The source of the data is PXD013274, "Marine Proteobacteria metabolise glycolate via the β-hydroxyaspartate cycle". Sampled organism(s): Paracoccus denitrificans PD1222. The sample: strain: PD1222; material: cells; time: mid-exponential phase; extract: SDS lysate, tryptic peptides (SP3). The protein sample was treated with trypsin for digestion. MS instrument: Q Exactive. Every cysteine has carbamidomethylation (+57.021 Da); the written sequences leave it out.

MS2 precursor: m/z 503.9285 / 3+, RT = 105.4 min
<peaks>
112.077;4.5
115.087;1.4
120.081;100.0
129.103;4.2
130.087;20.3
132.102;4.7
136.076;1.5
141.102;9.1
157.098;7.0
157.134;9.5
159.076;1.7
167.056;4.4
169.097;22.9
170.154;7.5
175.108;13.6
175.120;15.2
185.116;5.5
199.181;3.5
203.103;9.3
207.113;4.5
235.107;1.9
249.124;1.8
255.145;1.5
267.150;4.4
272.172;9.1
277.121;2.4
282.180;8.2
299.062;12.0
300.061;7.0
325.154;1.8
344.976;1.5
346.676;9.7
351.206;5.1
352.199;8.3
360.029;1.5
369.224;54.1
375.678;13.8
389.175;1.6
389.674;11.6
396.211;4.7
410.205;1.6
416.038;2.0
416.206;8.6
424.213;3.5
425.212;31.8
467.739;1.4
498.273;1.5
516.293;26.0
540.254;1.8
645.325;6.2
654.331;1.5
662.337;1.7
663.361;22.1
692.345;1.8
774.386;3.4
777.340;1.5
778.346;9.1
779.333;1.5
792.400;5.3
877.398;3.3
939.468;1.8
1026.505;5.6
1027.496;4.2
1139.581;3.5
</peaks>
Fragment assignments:
ion	m/z
y1	175.120
y2	272.172
y3	369.224
y3++	185.116
y4	516.293
y5	663.361
y6	792.400
y7	939.468
y8	1026.505
y9	1139.581
b2	203.103
y2-NH3	255.145
y3-NH3	352.199
y6-H2O	774.386
a2	175.108
PA-CO internal	141.102
PA internal	169.097
SF-CO internal	207.113
SF internal	235.107
FE-CO internal	249.124
FE internal	277.121
PAI internal	282.180
PAISFE internal	645.325
imm. F	120.081
Proposed sequence: TTPAISFEFFPPR - very strong
Mods: none; Elemental formula: C73H104N16O19; Cleavages seen: 10 of 12; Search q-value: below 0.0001; Order not fixed by the main ion series: P3-A4